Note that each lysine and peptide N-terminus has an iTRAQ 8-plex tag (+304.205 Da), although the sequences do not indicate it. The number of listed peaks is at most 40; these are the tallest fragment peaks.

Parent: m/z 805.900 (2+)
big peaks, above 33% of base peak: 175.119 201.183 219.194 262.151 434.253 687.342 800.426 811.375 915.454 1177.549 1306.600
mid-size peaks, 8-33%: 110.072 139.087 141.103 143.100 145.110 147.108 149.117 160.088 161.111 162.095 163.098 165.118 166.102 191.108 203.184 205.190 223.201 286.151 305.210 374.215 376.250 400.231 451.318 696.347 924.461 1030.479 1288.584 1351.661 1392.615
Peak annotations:
175.119  y1 +R
374.215  y3 +AQ
687.342  y6 +PSE
800.426  y7 +L
915.454  y8 +D
1030.479  y9 +D
1177.549  y10 +F
434.253  b1 +E
696.347  b3 +FD
811.375  b4 +D
924.461  b5 +L
286.151  y2-NH3
305.210  whole tag
Sequence: EFDDLPSEAQR
Confidence in the match: confident
Modified residues: only the fixed ones
Formula: C62[13C]7H107N18[15N]O25
Calculated mass: 1609.7891 Da
Explained intensity: 45%
Bond coverage: 7 of 10
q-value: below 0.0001

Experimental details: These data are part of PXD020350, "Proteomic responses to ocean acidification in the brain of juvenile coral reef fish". The sample material stems from Acanthochromis polyacanthus. Sample details: material: whole brain; time: juvenile, 5 weeks old; extract: protein, tryptic peptides, SCX fractionated; mixed channels: control and elevated CO2 (short-term, long-term, inter-generational) for sensitive and tolerant parental phenotypes. The digestion used trypsin. Mass spectrometer used: Q Exactive HF.